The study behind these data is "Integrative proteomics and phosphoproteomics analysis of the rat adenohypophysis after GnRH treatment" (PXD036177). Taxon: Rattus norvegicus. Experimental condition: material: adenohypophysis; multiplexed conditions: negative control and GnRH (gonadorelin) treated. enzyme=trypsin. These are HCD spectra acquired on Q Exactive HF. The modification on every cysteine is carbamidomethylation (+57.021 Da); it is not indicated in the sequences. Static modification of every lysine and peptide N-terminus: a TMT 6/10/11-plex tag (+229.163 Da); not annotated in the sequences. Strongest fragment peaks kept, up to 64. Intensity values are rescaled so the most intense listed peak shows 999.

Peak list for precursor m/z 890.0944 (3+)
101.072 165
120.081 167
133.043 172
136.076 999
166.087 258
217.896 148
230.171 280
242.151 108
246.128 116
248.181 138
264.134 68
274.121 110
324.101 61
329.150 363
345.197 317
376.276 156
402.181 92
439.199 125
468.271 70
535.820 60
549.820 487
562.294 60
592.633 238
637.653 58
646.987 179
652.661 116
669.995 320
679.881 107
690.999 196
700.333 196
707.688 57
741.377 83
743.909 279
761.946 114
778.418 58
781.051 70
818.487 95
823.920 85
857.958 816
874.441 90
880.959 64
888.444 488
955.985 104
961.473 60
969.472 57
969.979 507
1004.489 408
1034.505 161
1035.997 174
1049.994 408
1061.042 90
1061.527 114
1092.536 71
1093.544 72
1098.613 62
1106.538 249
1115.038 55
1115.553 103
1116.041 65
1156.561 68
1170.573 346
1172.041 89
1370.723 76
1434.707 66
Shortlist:
1) THSGEKPYQCEYCLQYF | high, 99%
Modified residues: only the fixed ones | Molecular formula: C114[13C]8H176N26[15N]2O35S2 | Backbone bonds with an ion: 12 of 16 | Observed mass: 2667.261 Da | Specificity: one end was not made by the enzyme
Peak annotations: 101.072 [Imm-Q], 120.081 [Imm-F], 133.043 [Imm-C(cam)], 136.076 [Imm-Y], 166.087 [y1], 230.171 [intact tag], 242.151 [internal LQ], 246.128 [internal CL-28], 274.121 [internal CL], 324.101 [internal YC], 329.150 [y2], 402.181 [internal CLQ], 439.199 [y3-18], 468.271 [b2], 549.820 [b6^2], 679.881 [b8^2], 741.377 [b5], 743.909 [b9^2], 823.920 [b10^2], 888.444 [b11^2], 961.473 [b12-17^2], 969.979 [b12^2], 1049.994 [b13^2], 1106.538 [b14^2], 1170.573 [b15^2]